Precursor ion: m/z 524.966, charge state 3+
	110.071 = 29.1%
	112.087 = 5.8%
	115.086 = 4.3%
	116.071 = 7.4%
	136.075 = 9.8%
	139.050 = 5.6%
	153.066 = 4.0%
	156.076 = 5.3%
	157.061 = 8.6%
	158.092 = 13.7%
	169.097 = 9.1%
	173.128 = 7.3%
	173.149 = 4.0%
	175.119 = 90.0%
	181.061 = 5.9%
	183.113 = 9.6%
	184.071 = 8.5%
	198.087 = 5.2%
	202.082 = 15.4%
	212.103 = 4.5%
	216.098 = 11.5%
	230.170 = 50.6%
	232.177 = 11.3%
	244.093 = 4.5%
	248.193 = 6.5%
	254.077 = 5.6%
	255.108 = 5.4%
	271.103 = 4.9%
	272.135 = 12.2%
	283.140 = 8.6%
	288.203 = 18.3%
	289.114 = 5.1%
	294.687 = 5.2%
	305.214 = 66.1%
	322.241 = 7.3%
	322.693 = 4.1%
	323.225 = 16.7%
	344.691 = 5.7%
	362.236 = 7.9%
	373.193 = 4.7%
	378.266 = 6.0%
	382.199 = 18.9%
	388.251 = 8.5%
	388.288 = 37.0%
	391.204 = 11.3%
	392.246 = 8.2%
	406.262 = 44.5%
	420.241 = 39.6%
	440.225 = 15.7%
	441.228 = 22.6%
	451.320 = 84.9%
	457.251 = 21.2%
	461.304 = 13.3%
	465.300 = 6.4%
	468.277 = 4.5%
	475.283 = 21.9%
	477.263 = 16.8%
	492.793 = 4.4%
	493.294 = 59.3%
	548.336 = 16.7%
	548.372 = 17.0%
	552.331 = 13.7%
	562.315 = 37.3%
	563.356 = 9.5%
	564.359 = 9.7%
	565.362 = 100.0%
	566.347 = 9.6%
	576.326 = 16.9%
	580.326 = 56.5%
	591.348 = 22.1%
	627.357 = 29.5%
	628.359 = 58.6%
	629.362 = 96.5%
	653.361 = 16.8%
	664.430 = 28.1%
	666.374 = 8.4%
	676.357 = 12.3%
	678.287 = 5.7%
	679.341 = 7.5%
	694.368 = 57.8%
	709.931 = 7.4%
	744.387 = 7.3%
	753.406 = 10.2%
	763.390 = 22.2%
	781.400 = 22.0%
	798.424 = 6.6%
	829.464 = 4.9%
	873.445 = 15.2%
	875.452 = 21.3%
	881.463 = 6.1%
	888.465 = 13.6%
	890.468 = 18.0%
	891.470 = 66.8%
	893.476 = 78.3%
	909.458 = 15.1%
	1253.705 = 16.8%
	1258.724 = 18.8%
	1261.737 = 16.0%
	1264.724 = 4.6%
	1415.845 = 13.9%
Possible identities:
* [TMTpro]-TSSNSQVNK[TMTpro] | 0.99
Formula: C53[13C]14H115N15[15N]4O23 | Calculated monoisotopic mass: 1571.8764 Da | Matched intensity: 36% | Backbone bonds with an ion: 8 of 8 | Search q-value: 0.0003 | Protein's organism: Mus musculus
Labelled peaks: y2 565.362, y1 451.320, intact tag 305.214, b2 493.294, b4 694.368, b3 580.326, b1 406.262, b3-H2O 562.315, y3 664.430, b5-H2O 763.390, b5 781.400, b2-H2O 475.283, y2-NH3 548.336, b6 909.458, a3 552.331, b4-H2O 676.357, a5 753.406, a4 666.374, a2 465.300, a6 881.463, a1 378.266, internal SSN 289.114, internal SSN-H2O 271.103

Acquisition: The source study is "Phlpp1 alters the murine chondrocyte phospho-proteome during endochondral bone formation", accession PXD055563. Organism of origin: Mus musculus. Recorded for this sample: material: chondrocytes; extract: total protein (unenriched); fraction: 04. Protein cleavage by trypsin. Acquired on Orbitrap Fusion Lumos.